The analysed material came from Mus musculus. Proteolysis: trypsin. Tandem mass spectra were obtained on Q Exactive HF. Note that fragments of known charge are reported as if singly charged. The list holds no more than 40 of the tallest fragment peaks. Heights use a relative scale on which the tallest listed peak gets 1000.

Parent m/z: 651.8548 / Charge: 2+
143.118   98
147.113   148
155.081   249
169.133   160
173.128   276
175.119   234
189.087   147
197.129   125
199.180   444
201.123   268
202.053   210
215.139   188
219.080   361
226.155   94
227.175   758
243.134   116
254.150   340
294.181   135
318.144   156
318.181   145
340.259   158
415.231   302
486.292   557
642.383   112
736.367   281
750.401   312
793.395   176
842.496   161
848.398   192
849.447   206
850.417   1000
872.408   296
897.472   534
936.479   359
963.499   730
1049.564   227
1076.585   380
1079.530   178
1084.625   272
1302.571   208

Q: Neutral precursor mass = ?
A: 1301.695 Da [(m/z − 1.00728) × 2].

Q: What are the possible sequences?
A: GPVLSLSFSPNGK (high)

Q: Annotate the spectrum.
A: 936.48 -> y9; 254.15 -> b3; 415.23 -> y4; 736.37 -> y7; 155.08 -> b2; 1049.56 -> y10; 849.45 -> y8; 147.11 -> y1; 318.18 -> y3; 226.16 -> a3